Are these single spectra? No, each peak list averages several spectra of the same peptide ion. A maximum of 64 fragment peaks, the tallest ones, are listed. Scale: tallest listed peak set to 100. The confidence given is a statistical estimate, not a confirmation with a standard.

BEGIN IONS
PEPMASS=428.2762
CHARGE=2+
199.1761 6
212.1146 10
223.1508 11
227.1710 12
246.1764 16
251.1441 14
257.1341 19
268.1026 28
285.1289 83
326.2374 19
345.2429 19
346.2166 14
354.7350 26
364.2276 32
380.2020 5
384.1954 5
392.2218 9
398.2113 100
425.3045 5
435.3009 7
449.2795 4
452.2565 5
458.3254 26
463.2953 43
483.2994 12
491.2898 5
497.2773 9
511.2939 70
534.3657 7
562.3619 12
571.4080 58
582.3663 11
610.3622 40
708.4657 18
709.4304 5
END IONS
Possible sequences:
  FHIIVVK, 99%
Molecular formula: C43H70N10O8; Matched intensity: 85%; Bonds covered: 6 of 6
Identified fragments: 199.1761 internal-II-CO, 223.1508 internal-HI-CO, 227.1710 internal-II, 246.1764 y2, 251.1441 internal-HI, 257.1341 a2, 285.1289 b2, 326.2374 internal-IIV, 345.2429 y3, 354.7350 y6^2, 364.2276 internal-HII, 380.2020 b3-H2O, 398.2113 b3, 425.3045 internal-IIVV, 458.3254 y4, 463.2953 internal-HIIV, 483.2994 a4, 511.2939 b4, 571.4080 y5, 582.3663 a5, 610.3622 b5, 708.4657 y6, 709.4304 b6

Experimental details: The sample was sourced from Zea mays. The technique used to fragment the peptides was CID.